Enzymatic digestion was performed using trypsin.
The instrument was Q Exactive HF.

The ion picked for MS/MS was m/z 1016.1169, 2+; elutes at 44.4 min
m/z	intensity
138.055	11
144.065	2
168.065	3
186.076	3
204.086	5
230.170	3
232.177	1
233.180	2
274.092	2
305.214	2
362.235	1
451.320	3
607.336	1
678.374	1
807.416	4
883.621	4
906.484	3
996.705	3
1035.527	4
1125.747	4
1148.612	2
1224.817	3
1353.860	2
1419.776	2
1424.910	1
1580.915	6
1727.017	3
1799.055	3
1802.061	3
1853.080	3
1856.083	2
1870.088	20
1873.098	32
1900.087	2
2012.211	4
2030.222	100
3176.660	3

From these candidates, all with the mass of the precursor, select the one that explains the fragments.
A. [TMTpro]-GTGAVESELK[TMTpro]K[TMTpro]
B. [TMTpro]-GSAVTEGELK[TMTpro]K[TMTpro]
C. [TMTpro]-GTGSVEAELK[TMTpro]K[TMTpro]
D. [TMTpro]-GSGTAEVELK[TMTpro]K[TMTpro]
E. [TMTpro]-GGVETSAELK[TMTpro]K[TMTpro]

[TMTpro]-GSGTAEVELK[TMTpro]K[TMTpro] (D).

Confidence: 99%
Peaks accounted for: whole tag = 305.214 | b1 = 362.235 | y1 = 451.320 | b4 = 607.336 | b5 = 678.374 | b6 = 807.416 | y2 = 883.621 | b7 = 906.484 | y3 = 996.705 | b8 = 1035.527 | y4 = 1125.747 | b9 = 1148.612 | y5 = 1224.817 | y6 = 1353.860 | b10 = 1580.915